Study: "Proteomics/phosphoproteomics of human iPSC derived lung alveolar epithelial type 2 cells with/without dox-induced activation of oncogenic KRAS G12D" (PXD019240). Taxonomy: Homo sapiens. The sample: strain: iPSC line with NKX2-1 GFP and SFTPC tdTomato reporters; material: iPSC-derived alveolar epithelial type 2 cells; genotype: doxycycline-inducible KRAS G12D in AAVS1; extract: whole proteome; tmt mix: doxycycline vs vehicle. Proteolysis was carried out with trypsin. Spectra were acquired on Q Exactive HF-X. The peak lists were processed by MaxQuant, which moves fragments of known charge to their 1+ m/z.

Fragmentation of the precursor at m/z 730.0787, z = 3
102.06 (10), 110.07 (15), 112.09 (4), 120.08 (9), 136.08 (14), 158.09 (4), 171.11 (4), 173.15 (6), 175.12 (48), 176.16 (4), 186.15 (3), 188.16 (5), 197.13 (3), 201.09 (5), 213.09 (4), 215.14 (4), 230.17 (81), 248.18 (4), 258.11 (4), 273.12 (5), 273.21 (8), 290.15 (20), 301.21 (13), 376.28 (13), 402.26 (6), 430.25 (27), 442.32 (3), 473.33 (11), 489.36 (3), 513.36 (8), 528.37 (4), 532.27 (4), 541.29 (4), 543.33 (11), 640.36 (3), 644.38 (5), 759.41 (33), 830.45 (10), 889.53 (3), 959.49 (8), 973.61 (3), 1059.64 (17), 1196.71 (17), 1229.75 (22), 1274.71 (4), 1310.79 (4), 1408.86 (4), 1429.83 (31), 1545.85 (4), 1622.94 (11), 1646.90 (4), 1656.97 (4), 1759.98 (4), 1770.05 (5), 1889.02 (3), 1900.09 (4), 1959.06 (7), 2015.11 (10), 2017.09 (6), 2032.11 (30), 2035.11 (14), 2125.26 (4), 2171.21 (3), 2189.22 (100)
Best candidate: [+229.1629]-AEITDAEGLGLK[+229.1629]LEDR, 0.99
Modifications: a TMT 6/10/11-plex tag on the N-terminus and a TMT 6/10/11-plex tag on K12
Calculated monoisotopic mass: 2187.2153 Da
Error: -0.5 ppm
Bonds covered: 13 of 15
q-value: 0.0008
Neutral mass: 2187.214 Da
Fragment annotation: imm(E) = 102.06; imm(R-NH3) = 112.09; y_1-NH3 = 158.09; y_1 = 175.12; cleaved tag = 230.17; int. AEG = 258.11; y_2-NH3 = 273.12; a_1 = 273.21; y_2 = 290.15; b_1 = 301.21; a_2 = 402.26; b_2 = 430.25; int. GLK[+229.1629] = 528.37; y_4 = 532.27; b_3 = 543.33; b_4 = 644.38; b_5 = 759.41; b_6 = 830.45; y_5 = 889.53; b_7 = 959.49; y_7 = 1059.64; y_9 = 1229.75; y_11 = 1429.83; b_12 = 1656.97; b_13 = 1770.05